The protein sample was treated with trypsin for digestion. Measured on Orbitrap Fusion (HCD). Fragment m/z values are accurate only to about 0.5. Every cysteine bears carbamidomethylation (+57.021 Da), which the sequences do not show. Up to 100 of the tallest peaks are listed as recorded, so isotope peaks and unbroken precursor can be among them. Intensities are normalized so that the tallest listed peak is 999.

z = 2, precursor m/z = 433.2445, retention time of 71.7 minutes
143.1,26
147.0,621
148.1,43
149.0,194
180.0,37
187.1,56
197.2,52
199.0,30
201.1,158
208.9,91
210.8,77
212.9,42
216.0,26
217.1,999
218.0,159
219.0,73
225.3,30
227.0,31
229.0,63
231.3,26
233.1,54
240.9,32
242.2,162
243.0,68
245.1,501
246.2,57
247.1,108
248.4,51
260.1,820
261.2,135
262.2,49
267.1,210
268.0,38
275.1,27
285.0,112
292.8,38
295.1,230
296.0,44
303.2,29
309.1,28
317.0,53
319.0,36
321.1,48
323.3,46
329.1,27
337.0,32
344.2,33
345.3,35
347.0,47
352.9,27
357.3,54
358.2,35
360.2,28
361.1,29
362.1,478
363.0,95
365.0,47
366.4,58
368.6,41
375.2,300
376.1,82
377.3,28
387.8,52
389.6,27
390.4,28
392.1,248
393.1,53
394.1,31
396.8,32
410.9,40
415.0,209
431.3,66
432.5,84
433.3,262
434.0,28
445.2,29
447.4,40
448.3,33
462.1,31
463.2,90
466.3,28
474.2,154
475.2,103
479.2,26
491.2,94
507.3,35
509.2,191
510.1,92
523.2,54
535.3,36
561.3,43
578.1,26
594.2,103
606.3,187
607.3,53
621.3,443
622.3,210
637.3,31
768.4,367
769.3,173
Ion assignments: 147.0 is y1; 507.3 is b4
Best match: FLDMLVK
Confidence: 0.35
Next best: FFPDVIK (prob. 0.20)
Another sequence also explains some of the peaks.